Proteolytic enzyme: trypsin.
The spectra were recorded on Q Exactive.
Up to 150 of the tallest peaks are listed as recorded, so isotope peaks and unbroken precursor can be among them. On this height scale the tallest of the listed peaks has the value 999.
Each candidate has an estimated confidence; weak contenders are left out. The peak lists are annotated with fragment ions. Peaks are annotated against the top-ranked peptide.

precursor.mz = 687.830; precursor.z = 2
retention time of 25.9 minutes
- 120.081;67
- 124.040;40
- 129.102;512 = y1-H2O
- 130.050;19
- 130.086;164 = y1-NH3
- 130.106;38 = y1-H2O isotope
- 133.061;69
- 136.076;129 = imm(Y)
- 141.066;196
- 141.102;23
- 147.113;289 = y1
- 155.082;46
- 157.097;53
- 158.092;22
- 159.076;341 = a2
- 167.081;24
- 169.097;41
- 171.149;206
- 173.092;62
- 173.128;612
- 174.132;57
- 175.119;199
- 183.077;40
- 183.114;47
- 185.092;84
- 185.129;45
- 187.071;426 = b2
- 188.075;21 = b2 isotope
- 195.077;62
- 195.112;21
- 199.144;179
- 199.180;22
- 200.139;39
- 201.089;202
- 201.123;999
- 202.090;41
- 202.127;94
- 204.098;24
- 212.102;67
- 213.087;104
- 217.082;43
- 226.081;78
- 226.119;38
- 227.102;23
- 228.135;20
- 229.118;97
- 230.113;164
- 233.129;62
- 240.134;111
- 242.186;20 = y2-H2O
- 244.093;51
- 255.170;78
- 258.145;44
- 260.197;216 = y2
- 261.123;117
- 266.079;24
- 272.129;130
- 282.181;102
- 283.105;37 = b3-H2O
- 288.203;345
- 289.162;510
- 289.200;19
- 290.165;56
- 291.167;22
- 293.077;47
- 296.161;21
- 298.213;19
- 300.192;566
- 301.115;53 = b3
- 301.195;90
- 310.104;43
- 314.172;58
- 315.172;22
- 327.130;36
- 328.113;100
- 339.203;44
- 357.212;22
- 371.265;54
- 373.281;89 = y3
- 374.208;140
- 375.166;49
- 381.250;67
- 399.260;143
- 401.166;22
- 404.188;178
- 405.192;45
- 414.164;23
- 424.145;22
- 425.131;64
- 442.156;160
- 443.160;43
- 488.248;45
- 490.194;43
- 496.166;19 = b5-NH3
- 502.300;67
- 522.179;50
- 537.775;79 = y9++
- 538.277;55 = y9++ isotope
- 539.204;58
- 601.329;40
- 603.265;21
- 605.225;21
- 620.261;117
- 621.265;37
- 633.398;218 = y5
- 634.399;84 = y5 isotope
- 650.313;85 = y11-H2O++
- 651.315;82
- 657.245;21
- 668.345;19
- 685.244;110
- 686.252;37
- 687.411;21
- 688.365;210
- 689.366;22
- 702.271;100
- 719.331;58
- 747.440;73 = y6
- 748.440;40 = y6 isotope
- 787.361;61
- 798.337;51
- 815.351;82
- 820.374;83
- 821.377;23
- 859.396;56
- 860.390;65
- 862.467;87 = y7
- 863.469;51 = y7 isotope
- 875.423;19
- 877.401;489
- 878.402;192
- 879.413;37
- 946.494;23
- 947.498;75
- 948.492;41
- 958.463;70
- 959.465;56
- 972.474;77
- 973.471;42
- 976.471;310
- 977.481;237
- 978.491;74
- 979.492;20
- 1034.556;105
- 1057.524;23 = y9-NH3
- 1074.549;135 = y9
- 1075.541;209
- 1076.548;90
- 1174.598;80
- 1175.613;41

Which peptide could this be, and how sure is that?
- GENPDDNPYIIK: near certain, 99%

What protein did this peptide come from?
DJ-1/PfpI domain-containing protein (AA0117_g2029, A0A4Q4NR28, Alternaria alternata), residues 193 to 204; number of other genes with the same peptide: 1.